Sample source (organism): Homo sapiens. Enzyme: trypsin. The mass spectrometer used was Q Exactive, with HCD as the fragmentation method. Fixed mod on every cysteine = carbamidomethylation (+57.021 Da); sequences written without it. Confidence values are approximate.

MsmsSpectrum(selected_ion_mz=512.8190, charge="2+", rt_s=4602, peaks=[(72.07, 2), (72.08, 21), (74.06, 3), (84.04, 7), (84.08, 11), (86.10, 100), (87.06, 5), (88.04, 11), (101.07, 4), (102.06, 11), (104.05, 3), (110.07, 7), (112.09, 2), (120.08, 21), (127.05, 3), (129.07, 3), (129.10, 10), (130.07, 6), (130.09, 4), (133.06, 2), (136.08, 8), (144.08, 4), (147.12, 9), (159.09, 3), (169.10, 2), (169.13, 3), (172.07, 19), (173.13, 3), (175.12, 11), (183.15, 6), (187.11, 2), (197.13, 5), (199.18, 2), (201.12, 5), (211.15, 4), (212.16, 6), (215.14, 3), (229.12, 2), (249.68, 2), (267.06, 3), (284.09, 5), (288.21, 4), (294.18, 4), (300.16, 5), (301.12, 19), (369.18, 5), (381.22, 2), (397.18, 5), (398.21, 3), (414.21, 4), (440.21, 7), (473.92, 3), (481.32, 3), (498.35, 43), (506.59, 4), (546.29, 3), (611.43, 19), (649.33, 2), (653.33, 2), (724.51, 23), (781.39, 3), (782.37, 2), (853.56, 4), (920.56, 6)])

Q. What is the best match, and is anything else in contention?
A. NGELLPILR (very strong)

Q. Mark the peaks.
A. 84.04 imm E-H2O | 86.10 imm L/I | 87.06 a1 | 102.06 imm E | 144.08 a2 | 172.07 b2 | 175.12 y1 | 183.15 int. LP-CO | 211.15 int. LP | 249.68 y4++ | 284.09 b3-NH3 | 288.21 y2 | 300.16 int. GEL | 301.12 b3 | 397.18 b4-NH3 | 414.21 b4 | 481.32 y4-NH3 | 498.35 y4 | 611.43 y5 | 724.51 y6 | 853.56 y7

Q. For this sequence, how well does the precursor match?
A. Against the calculated m/z of 512.8111, the error is +15.4 ppm.

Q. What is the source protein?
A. Glutaredoxin-3 (GLRX3, O76003), residues 324 to 332.

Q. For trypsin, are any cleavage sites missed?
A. No, none.

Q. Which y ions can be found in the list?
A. y1, y2, y4, y5, y6 and y7.